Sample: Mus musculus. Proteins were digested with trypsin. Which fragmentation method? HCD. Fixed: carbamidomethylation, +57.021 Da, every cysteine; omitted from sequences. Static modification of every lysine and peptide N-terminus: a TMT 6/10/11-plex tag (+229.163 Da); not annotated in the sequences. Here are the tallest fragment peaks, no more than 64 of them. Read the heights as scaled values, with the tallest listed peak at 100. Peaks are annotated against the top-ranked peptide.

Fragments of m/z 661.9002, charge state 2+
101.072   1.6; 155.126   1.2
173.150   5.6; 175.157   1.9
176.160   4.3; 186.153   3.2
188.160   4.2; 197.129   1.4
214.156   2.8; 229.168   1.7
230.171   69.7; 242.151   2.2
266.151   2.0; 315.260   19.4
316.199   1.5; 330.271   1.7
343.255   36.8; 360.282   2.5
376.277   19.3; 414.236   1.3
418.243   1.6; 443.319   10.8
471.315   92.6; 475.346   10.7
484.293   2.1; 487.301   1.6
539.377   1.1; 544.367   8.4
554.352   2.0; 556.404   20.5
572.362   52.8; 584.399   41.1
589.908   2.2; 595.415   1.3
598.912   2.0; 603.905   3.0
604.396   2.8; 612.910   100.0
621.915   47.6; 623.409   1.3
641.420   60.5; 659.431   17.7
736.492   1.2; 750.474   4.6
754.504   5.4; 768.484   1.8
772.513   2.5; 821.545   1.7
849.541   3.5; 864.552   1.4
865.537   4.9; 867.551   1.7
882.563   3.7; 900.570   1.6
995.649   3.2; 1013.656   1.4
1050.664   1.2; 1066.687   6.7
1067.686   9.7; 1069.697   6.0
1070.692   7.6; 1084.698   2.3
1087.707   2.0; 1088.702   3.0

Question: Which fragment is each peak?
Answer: 101.072: immonium Q, 214.156: QI-CO internal, 230.171: intact tag, 242.151: QI internal, 315.260: a1, 343.255: b1, 376.277: y1, 443.319: a2, 471.315: b2, 475.346: y2, 544.367: y3-H3PO4, 556.404: a3, 584.399: b3, 612.910: precursor-H3PO4++, 641.420: y4-H3PO4, 750.474: b5-H3PO4, 754.504: y5-H3PO4, 849.541: b6-H3PO4, 882.563: y6-H3PO4

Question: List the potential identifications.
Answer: LQIPS(+79.97)VK
Confidence in the match: 0.99

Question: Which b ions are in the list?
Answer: b1, b2 and b3.

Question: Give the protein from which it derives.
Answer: UPF0606 protein KIAA1549 (Kiaa1549, Q68FD9), residues 1334 to 1340; the same sequence is also encoded elsewhere (other genes: 1).

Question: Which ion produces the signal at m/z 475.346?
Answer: m/z 475.346 corresponds to y2, i.e. the last 2 residues (VK), charge 1+.

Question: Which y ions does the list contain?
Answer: y1 and y2.